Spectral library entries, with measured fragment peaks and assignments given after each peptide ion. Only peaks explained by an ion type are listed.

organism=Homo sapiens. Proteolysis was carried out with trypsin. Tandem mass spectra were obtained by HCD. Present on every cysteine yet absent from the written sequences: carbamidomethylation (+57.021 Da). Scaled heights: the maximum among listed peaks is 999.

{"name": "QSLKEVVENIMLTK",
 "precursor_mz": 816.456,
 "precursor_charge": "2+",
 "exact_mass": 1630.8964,
 "mz": [129.102,130.087,147.113,173.128,198.088,201.124,216.098,230.152,242.187,244.094,248.161,311.172,329.181,361.245,492.284,569.295,570.810,652.371,668.365,685.384,702.389,708.913,719.419,752.418,767.428,807.448,807.945,848.456,947.521,1046.590,1140.625,1157.625,1175.628,1303.742,1366.756],
 "intensity": [343,26,62,477,41,148,49,35,31,27,235,72,70,139,225,52,31,124,46,45,66,53,42,44,47,630,999,140,239,290,59,51,330,146,44],
 "annotation": ["y1-18","y1-17","y1","SL-28 internal","b2-18","SL internal","b2","y2-18","LK internal","EN internal","y2","b3-18","b3","y3","y4","b5-17","b10^2","y11^2","b6-17","b6","y6-17","y12^2","y6","y13^2","b7-17","precursor-18^2","precursor-17^2","y7","y8","y9","b10","y10-18","y10","y11","b12-18"]}
Certainty: almost certain, 99%

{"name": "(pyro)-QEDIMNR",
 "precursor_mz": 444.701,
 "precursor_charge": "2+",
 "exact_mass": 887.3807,
 "mz": [158.094,175.120,201.125,213.089,229.120,241.084,246.093,272.137,289.164,338.100,356.112,402.195,403.179,420.206,441.202,469.195,533.291,631.295,648.319],
 "intensity": [13,130,174,60,18,137,17,84,290,19,144,11,96,999,150,28,128,11,154],
 "annotation": ["y1-17","y1","DI-28 internal","a2","DI internal","b2","MN internal","y2-17","y2","b3-18","b3","y3-18","y3-17","y3","a4","b4","y4","y5-17","y5"]}
Certainty: almost certain, 99%